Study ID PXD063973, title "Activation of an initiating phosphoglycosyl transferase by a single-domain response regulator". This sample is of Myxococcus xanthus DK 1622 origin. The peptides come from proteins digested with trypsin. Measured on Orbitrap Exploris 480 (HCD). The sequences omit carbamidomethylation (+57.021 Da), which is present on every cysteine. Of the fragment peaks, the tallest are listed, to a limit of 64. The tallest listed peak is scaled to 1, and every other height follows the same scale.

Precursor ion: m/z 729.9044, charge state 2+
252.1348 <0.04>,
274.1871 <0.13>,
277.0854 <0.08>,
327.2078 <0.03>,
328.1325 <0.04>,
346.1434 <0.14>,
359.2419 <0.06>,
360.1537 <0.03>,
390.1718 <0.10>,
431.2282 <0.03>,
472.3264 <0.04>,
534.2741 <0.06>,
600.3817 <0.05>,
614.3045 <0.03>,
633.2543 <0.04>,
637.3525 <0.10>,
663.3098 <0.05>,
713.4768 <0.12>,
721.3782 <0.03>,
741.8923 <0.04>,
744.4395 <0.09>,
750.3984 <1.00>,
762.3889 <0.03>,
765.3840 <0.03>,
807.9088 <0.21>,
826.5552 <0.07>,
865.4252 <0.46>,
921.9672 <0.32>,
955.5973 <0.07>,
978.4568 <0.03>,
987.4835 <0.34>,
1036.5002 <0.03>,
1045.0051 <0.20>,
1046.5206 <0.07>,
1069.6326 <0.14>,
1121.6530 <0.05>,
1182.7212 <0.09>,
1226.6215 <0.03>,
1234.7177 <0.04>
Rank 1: M[Oxidation]ELNEILQIALR - near certain
Modifications: oxidation on M1; Elemental formula: C63H111N17O20S; Monoisotopic mass: 1457.7912 Da; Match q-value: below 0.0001; From protein: Twitching mobility protein (pilT, Q1DAU3); Residues: 24-35; Species: Myxococcus xanthus; Precursor neutral mass: 1457.794 Da; Order not shown by the fragments: M1-E2, A10-R12
Fragment ions: 359.2419: y3, 472.3264: y4, 600.3817: y5, 713.4768: y6, 826.5552: y7, 955.5973: y8, 1069.6326: y9, 1182.7212: y10, 277.0854: b2, 390.1718: b3, 633.2543: b5, 987.4835: b8